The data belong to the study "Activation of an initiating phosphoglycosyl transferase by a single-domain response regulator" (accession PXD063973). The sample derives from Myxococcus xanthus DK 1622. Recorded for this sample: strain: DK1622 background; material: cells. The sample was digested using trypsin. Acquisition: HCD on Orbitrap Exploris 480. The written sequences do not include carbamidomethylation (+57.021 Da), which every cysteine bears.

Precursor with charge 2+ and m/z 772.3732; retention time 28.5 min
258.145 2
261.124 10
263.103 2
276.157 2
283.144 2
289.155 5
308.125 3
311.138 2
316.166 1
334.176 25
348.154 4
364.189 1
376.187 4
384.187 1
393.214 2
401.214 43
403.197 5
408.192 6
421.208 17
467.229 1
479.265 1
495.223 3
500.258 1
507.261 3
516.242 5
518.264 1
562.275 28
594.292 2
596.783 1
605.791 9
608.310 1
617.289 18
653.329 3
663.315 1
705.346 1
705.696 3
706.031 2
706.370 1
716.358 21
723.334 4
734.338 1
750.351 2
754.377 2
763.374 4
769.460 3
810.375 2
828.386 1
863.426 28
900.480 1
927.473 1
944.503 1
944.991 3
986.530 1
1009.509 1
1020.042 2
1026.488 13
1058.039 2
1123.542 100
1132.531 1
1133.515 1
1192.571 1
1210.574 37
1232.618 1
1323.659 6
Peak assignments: 1123.542 y9; 401.214 y3; 1210.574 y10; 562.275 y9^2; 863.426 y7; 334.176 b3; 716.358 y6; 617.289 y5; 421.208 b4; 1026.488 y8; 261.124 PY internal; 605.791 y10^2; 1323.659 y11; 408.192 PYF internal; 516.242 y4; 403.197 b4-H2O; 763.374 precursor-H2O^2; 348.154 SPY internal; 723.334 PYFVTD internal; 507.261 PYFV internal; 653.329 y11-H2O^2; 495.223 SPYF internal; 810.375 b7-H2O; 393.214 a4; 283.144 YF-CO internal; 311.138 YF internal; 364.189 YLS internal; 1192.571 y10-H2O; 608.310 PYFVT internal; 316.166 b3-H2O; 828.386 b7; 384.187 y3-NH3; 596.783 y10-H2O^2; 518.264 b5; 663.315 b6-H2O
Candidate peptides: {"GYLSPYFVTDPER": "almost certain, 99%"}
Elemental formula: C72H102N16O22
Precursor mass error: -2.3 ppm
Bond coverage: 9 of 12
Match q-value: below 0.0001
Protein match: Chaperonin GroEL 2 (groEL2, Q1D2S1)
Protein positions: 197-209
Measured neutral mass: 1542.732 Da
Order taken from the database: G1-Y2, P11-R13